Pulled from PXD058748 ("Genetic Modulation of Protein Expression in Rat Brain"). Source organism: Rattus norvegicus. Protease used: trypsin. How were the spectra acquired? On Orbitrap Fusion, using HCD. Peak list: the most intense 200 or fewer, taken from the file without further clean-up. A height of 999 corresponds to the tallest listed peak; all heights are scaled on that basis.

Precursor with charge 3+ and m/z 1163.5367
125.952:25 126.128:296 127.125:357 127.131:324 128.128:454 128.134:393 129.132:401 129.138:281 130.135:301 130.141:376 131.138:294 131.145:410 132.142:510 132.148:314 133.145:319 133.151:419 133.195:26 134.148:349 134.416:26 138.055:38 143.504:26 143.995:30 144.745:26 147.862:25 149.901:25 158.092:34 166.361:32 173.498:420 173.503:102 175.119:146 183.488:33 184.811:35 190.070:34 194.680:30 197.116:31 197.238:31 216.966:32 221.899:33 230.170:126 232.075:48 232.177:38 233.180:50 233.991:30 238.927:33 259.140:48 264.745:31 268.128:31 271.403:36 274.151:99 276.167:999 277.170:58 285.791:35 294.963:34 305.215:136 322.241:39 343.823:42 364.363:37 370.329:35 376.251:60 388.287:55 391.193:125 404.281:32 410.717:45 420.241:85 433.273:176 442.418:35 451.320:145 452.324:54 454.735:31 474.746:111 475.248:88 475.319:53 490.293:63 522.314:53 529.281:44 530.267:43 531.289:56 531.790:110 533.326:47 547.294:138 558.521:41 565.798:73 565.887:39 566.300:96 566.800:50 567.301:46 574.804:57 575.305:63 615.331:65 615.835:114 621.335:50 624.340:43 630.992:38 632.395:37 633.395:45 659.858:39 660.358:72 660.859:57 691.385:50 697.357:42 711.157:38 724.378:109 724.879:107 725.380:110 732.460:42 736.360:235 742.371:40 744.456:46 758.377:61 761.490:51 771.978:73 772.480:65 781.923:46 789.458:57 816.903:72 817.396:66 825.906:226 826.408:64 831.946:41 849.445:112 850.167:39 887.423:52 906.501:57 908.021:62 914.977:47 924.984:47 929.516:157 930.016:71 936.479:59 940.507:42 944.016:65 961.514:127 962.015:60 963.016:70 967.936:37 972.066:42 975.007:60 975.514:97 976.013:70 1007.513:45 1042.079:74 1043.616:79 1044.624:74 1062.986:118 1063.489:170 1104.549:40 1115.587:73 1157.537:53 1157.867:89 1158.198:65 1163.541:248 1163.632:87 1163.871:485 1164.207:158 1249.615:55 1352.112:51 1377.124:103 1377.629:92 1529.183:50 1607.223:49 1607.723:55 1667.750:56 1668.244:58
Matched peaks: {"175.12": "y1", "276.17": "y2", "391.19": "y3", "547.29": "y4", "274.15": "y4++", "697.36": "y11++", "825.91": "y13++", "1062.99": "y17++", "1377.12": "y23++", "433.27": "b1", "490.29": "b2", "621.34": "b3", "736.36": "b4", "849.45": "b5", "936.48": "b6", "1007.51": "b7", "1249.62": "b9", "1607.22": "b25++", "158.09": "y1-NH3", "259.14": "y2-NH3", "529.28": "y4-H2O", "530.27": "y4-NH3", "758.38": "y6-NH3", "887.42": "y7-NH3", "816.90": "y13-H2O++", "1157.54": "precursor-H2O+++", "1163.54": "precursor+++", "305.22": "intact tag", "126.13": "reporter ion", "127.13": "reporter ion", "127.13": "reporter ion", "128.13": "reporter ion", "128.13": "reporter ion", "129.13": "reporter ion", "129.14": "reporter ion", "130.14": "reporter ion", "130.14": "reporter ion", "131.14": "reporter ion", "131.15": "reporter ion", "132.14": "reporter ion", "132.15": "reporter ion", "133.15": "reporter ion", "133.15": "reporter ion", "134.15": "reporter ion", "277.17": "y2 isotope", "826.41": "y13++ isotope", "1063.49": "y17++ isotope", "1157.87": "precursor-H2O+++ isotope", "1158.20": "precursor-H2O+++ 2nd isotope", "1163.87": "precursor+++ isotope", "1164.21": "precursor+++ 2nd isotope", "1377.63": "y23++ isotope", "1607.72": "b25++ isotope"}
Assignment: (tmtpro)-QGMDLSANQDEETDQETFQLEIDRDTR
Reliability: confident
Mods: a TMTpro tag on the N-terminus
Molecular formula: C136[13C]7H227N39[15N]2O58S
Calculated monoisotopic mass: 3487.5970 Da
Precursor error: -2.5 ppm
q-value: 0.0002
Protein's organism: Rattus norvegicus
Order not fixed by the main ion series: N8-Q9, E11-D14, Q15-E16, T17-D23